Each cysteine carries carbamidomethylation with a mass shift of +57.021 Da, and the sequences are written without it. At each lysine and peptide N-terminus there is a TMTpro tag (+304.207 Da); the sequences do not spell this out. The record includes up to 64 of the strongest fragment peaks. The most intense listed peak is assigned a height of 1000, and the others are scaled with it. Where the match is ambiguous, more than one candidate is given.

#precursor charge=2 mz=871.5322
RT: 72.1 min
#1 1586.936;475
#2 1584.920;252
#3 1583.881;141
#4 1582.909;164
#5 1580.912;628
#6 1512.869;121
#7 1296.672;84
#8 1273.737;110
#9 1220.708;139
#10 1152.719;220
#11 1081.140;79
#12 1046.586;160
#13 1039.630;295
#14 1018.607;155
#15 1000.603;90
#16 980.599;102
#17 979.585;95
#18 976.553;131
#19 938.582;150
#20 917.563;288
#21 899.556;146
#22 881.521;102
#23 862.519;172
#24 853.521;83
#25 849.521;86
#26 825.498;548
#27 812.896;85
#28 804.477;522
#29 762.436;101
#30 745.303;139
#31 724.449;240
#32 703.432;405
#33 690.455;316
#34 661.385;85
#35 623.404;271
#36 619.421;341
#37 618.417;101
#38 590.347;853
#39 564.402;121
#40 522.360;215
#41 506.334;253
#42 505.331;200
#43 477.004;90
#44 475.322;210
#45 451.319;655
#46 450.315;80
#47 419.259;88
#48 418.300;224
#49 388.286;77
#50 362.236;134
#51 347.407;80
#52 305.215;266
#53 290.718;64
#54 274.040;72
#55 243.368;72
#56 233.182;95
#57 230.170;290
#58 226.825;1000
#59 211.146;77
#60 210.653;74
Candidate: GLDITITTTAK
Confidence in the match: high
Mods: only the fixed ones; Molecular formula: C65[13C]14H138N14[15N]4O24; Monoisotopic mass: 1741.0482 Da; Error: +0.9 ppm; Share of listed intensity explained: 49%; Observed mass: 1741.050 Da; Order taken from the database: none
Interpreted peaks:
#1 1586.936;475 ?
#2 1584.920;252 ?
#3 1583.881;141 ?
#4 1582.909;164 ?
#5 1580.912;628 ?
#6 1512.869;121 ?
#7 1296.672;84 ?
#8 1273.737;110 b10-H2O
#9 1220.708;139 b9
#10 1152.719;220 y8
#11 1081.140;79 ?
#12 1046.586;160 ?
#13 1039.630;295 y7
#14 1018.607;155 b7
#15 1000.603;90 b7-H2O
#16 980.599;102 ?
#17 979.585;95 ?
#18 976.553;131 ?
#19 938.582;150 y6
#20 917.563;288 b6
#21 899.556;146 b6-H2O
#22 881.521;102 ?
#23 862.519;172 parent-H2O²⁺
#24 853.521;83 ?
#25 849.521;86 ?
#26 825.498;548 y5
#27 812.896;85 ?
#28 804.477;522 b5
#29 762.436;101 ?
#30 745.303;139 ?
#31 724.449;240 y4
#32 703.432;405 b4
#33 690.455;316 ?
#34 661.385;85 ?
#35 623.404;271 y3
#36 619.421;341 ?
#37 618.417;101 ?
#38 590.347;853 b3
#39 564.402;121 ?
#40 522.360;215 y2
#41 506.334;253 ?
#42 505.331;200 y2-NH3
#43 477.004;90 ?
#44 475.322;210 b2
#45 451.319;655 y1
#46 450.315;80 ?
#47 419.259;88 ?
#48 418.300;224 ?
#49 388.286;77 ?
#50 362.236;134 b1
#51 347.407;80 ?
#52 305.215;266 whole tag
#53 290.718;64 ?
#54 274.040;72 ?
#55 243.368;72 ?
#56 233.182;95 ?
#57 230.170;290 ?
#58 226.825;1000 ?
#59 211.146;77 ?
#60 210.653;74 ?

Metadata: The peptides come from proteins digested with trypsin. These spectra were measured on Orbitrap Fusion Lumos.